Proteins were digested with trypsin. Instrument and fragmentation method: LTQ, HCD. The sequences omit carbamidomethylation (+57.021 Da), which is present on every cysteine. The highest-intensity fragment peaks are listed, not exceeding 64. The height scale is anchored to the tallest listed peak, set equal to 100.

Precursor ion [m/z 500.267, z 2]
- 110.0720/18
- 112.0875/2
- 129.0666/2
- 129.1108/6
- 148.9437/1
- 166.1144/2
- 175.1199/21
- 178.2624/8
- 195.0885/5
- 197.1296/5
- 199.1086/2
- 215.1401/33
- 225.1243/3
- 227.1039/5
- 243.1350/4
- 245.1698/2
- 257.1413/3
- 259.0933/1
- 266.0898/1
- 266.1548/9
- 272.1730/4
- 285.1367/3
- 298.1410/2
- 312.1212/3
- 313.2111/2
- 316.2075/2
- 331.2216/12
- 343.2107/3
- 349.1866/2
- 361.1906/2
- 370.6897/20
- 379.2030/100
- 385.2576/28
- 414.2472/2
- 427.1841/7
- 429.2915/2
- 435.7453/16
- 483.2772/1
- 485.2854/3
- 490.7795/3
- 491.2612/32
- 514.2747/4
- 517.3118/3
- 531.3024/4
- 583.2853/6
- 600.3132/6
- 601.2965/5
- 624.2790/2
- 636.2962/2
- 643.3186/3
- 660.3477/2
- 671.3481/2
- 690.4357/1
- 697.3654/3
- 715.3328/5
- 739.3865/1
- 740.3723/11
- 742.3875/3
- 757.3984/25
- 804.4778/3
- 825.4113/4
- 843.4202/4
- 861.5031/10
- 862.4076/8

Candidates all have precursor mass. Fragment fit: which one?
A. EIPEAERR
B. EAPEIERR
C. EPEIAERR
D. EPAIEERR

Which one? A, EIPEAERR.

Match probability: 0.99
Assignments:
175.12  y1
331.22  y2
531.30  y4
266.15  y4++
660.35  y5
757.40  y6
379.20  y6++
435.75  y7++
243.14  b2
825.41  b7
313.21  y2-H2O
514.27  y4-NH3
643.32  y5-NH3
739.39  y6-H2O
740.37  y6-NH3
370.69  y6-NH3++
225.12  b2-H2O
215.14  a2
491.26  precursor-H2O++
199.11  internal PE-CO
227.10  internal PE
298.14  internal PEA
427.18  internal PEAE
583.29  internal PEAER
112.09  immonium R-NH3
Likely interfering peptide: EEAADAAPAR, charge 2, m/z 500.74; its peaks: b2 259.09, y3 343.21, y4 414.25, y5 485.29, y6 600.31, y7 671.35, y8 742.39